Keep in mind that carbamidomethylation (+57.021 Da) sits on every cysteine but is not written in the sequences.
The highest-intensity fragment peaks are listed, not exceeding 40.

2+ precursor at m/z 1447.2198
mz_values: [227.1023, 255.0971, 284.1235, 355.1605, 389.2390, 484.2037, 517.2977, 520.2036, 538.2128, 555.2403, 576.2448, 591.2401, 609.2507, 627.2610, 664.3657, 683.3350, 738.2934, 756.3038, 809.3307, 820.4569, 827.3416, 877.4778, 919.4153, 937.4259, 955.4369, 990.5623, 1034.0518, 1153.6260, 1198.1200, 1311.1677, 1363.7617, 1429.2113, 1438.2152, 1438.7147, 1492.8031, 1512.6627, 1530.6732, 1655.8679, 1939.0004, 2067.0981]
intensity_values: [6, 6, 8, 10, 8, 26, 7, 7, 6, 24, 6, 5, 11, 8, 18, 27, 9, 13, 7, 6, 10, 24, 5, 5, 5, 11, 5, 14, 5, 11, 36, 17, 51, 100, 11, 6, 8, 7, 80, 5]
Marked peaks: 227.10 int. PE, 255.10 b2-H2O, 284.12 int. PEG, 355.16 int. PEGA, 389.24 y3, 484.20 int. PEGAE, 517.30 y4, 538.21 b5-H2O, 555.24 int. PEGAEA, 576.24 int. PWYE, 609.25 b6-H2O, 627.26 b6, 664.37 y5, 738.29 b7-H2O, 756.30 b7, 809.33 b8-H2O, 820.46 y7, 827.34 b8, 877.48 y8, 937.43 b9-H2O, 955.44 b9, 990.56 y9, 1034.05 y17^2, 1153.63 y10, 1198.12 y21^2, 1311.17 y23^2, 1363.76 y12, 1438.22 precursor-H2O^2, 1438.71 precursor-NH3^2, 1492.80 y13, 1512.66 b13-H2O, 1530.67 b13, 1655.87 y14, 1939.00 y16, 2067.10 y17
Suggested sequence: [Acetyl]-ETPEGAEAKPWYEPIYLGGVFQLEK
Est. probability: 0.99
Close rivals: none
Theoretical neutral mass: 2892.4222 Da; Precursor error: +1.0 ppm; Bond coverage: 16 of 24; Species: Homo sapiens

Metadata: This one is from Homo sapiens. Experimental condition: strain: A549; material: cells; treatment: TNF-alpha; extract: FLAG-TNF receptor complex pull-down, in-gel digestion; method: SILAC labelling; fraction: 8. The protein sample was treated with trypsin for digestion. Dissociation method: HCD.